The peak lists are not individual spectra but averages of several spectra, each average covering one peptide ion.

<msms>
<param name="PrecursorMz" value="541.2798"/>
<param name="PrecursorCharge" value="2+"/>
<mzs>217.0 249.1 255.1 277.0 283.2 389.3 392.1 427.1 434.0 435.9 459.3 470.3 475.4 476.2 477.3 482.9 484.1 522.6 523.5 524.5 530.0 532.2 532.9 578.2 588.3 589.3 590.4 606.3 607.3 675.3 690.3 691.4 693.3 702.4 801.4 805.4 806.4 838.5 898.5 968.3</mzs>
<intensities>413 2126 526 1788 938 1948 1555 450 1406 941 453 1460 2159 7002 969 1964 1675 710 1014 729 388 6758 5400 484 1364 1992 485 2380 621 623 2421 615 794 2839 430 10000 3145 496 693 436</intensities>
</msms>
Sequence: LYDTISNQK, secure
Modifications: none
Elemental formula: C47H76N12O17
Theoretical neutral mass: 1080.5451 Da
Bond coverage: 6 of 8
Stretches of unproven order: N7-K9
Assignments: a2 = 249.1 | b2 = 277.0 | y3 = 389.3 | b3 = 392.1 | y4 = 476.2 | y4 M+1 = 477.3 | precursor-H2O++ = 532.2 | a5 = 578.2 | b5-H2O = 588.3 | y5 = 589.3 | y5 M+1 = 590.4 | b5 = 606.3 | b5 M+1 = 607.3 | b6-H2O = 675.3 | y6 = 690.3 | y6 M+1 = 691.4 | b6 = 693.3 | y7 = 805.4 | y7 M+1 = 806.4 | y8 = 968.3

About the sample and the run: Origin (species): Plasmodium falciparum. MS/MS fragmentation: CID. MS2 resolution: low (0.5 m/z tolerance).